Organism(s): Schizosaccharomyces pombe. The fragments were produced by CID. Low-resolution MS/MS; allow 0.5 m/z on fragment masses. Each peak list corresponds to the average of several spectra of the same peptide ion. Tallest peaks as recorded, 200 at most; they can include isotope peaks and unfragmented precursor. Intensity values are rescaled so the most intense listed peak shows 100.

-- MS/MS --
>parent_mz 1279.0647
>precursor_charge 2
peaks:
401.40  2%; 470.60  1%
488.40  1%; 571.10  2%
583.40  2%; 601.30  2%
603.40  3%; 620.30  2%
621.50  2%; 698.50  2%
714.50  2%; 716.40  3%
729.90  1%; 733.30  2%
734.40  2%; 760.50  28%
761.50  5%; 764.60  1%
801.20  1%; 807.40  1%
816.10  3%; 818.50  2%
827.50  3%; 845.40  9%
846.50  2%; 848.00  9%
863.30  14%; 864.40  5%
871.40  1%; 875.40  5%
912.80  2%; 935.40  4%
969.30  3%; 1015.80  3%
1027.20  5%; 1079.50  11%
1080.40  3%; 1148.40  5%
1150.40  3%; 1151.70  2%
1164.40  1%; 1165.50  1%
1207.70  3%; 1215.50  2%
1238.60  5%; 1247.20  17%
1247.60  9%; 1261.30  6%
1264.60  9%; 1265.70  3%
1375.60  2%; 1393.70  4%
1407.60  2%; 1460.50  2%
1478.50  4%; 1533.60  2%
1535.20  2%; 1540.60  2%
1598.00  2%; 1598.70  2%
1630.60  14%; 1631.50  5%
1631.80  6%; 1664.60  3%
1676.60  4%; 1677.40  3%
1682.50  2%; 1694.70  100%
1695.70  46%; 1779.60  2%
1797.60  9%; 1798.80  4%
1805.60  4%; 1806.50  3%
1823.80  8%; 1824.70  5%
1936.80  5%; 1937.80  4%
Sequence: FDSGVDLEPGM[Oxidation]EGGAGM[Oxidation]DPFDILR (confidence 0.99)
Modifications: oxidation on M11 and oxidation on M17
Calculated mass: 2556.1149 Da
Source protein: DnaJ homolog subfamily C member 7 homolog (SPBC543.02c, Q9HGM9)
Protein positions: 410-433
Order taken from the database: F1-D6, P9-G10, G16-M17, P19-D21, I22-R24
Fragment ions: 401.40 [y3]; 760.50 [y6]; 875.40 [y7]; 1079.50 [y9]; 1150.40 [y10]; 1207.70 [y11]; 1264.60 [y12]; 1393.70 [y13]; 1540.60 [y14]; 1694.70 [y16]; 848.00 [y16++]; 1823.80 [y17]; 1936.80 [y18]; 734.40 [b7]; 863.30 [b8]; 1407.60 [b14]; 1478.50 [b15]; 1682.50 [b17]; 1797.60 [b18]; 1247.60 [y12-NH3]; 1375.60 [y13-H2O]; 716.40 [b7-H2O]; 845.40 [b8-H2O]; 1664.60 [b17-H2O]; 761.50 [y6 iso1]; 846.50 [b8-H2O iso1]; 864.40 [b8 iso1]; 1080.40 [y9 iso1]; 1265.70 [y12 iso1]; 1695.70 [y16 iso1]; 1824.70 [y17 iso1]; 1937.80 [y18 iso1]